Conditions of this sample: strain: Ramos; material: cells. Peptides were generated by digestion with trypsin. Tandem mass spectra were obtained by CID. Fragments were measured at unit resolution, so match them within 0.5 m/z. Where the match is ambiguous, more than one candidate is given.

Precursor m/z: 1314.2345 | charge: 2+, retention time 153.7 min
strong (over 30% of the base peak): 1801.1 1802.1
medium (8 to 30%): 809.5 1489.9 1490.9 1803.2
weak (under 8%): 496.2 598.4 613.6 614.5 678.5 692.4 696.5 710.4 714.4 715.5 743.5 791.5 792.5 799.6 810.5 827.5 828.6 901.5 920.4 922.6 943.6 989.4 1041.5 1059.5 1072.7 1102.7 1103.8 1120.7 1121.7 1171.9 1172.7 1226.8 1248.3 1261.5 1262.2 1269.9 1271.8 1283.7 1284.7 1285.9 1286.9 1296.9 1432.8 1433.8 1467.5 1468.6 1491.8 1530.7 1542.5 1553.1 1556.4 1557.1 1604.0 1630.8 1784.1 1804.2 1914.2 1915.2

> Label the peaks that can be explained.
614.5,y2 +YK[+304.2071]
743.5,y3 +E
943.6,y5 +TV
1072.7,y6 +E
1171.9,y7 +V
1285.9,y8 +N
1432.8,y9 +F
1489.9,y10 +G
1801.1,y13 +PTI
1914.2,y14 +I
613.6,b6
714.4,b7 +T
827.5,b8 +I
1784.1,y13-NH3
696.5,b7-H2O
809.5,b8-H2O
1120.7,b11-H2O
799.6,a8
810.5,b8-H2O isotope
1121.7,b11-H2O isotope
1286.9,y8 isotope
1490.9,y10 isotope

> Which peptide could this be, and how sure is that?
LGEIVTTIPTIGFNVETVEYK[+304.2071]
Chance of being right: 0.99

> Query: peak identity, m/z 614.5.
The peak at m/z 614.5 is y2: the last 2 residues (YK), charge 1+.

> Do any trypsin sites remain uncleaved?
Missed cleavages: none.

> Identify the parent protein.
ADP-ribosylation factor 1 (ARF1, P84077), residues 39 to 59; the same sequence is also encoded elsewhere (other genes: 3).

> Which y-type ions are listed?
y2, y3, y5, y6, y7, y8, y9, y10, y13 and y14.